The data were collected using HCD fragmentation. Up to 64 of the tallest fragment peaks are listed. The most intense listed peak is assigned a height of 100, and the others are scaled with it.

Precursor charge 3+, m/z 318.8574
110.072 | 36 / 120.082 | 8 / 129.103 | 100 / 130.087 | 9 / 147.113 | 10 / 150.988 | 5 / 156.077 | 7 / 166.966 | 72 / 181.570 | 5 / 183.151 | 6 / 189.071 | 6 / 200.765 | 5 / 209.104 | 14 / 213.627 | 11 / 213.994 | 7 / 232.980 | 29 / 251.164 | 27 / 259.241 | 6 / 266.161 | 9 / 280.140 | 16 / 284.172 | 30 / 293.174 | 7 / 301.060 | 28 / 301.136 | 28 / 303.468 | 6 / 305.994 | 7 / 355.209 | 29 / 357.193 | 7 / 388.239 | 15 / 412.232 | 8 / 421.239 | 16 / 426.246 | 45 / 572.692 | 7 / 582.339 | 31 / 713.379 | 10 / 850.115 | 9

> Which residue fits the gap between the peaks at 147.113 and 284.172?
Peak-to-peak difference 137.059; matches histidine (H), residue mass 137.059.

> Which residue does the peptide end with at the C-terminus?
It is lysine (K).

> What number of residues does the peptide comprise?
A total of 9 residues.

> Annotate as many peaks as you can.
129.103 y_1-H2O, 426.246 y_4, 110.072 immonium H, 582.339 y_6, 284.172 y_2, 355.209 y_3, 280.140 AAH internal, 421.239 y_8++, 213.627 y_4++, 713.379 y_7, 147.113 y_1, 266.161 y_2-H2O, 130.087 y_1-NH3, 412.232 b_4-H2O, 357.193 y_7++

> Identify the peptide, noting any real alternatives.
IKMGVAAHK
Est. probability: 99%

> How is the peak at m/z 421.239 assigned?
m/z 421.239 = y_8++; the last 8 residues (KMGVAAHK), charge 2+.